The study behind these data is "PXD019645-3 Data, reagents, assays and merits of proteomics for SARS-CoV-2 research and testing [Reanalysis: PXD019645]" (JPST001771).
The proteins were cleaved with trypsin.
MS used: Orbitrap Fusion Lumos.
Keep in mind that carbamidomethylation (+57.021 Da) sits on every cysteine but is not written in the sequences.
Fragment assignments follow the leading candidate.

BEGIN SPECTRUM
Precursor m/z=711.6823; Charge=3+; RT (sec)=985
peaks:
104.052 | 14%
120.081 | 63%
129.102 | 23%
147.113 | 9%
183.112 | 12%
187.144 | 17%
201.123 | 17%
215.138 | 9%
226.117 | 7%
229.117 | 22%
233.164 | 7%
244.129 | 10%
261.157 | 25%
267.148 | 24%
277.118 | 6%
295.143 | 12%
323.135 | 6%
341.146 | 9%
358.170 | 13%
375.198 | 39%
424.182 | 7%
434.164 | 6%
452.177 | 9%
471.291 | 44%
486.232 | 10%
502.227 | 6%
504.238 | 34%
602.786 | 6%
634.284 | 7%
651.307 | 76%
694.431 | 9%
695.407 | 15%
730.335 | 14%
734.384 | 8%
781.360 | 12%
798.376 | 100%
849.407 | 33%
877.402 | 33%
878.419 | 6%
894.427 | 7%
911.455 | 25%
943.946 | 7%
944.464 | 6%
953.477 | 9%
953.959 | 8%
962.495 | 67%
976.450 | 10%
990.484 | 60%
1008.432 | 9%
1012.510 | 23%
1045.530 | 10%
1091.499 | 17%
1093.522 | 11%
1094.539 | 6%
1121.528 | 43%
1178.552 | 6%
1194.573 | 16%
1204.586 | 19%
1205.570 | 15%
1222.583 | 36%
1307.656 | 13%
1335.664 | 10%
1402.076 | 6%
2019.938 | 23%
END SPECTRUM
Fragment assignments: [(104.05, "Imm-M"), (120.08, "Imm-F"), (129.10, "y(1)-H2O+"), (147.11, "y(1)+"), (187.14, "internal TL-CO"), (201.12, "a(2)+"), (215.14, "internal TL"), (229.12, "b(2)+"), (244.13, "y(2)-NH3+"), (261.16, "y(2)+"), (267.15, "internal FF-CO"), (277.12, "internal FE"), (295.14, "internal FF"), (358.17, "y(3)-NH3+"), (375.20, "y(3)+"), (486.23, "y(4)-H2O+"), (502.23, "internal ETDR"), (504.24, "y(4)+"), (602.79, "b(10)-H2O++"), (634.28, "y(5)-NH3+"), (651.31, "y(5)+"), (730.34, "b(6)+"), (798.38, "y(6)+"), (849.41, "a(7)+"), (877.40, "b(7)+"), (894.43, "y(7)-NH3+"), (911.46, "y(7)+"), (943.95, "y(15)-H2O++"), (962.50, "a(8)+"), (990.48, "b(8)+"), (1012.51, "y(8)+"), (1121.53, "b(9)+"), (1194.57, "a(10)+"), (1222.58, "b(10)+"), (1307.66, "a(11)+"), (1335.66, "b(11)+"), (2019.94, "y(16)+")]
Peptide: LDETDRFLMTLFFENNK (99%)
Mods: none
Chemical formula: C96H145N23O30S
Backbone bonds with an ion: 13 of 16
Neutral mass: 2132.025 Da
Residues whose order the peaks leave open: E3-R6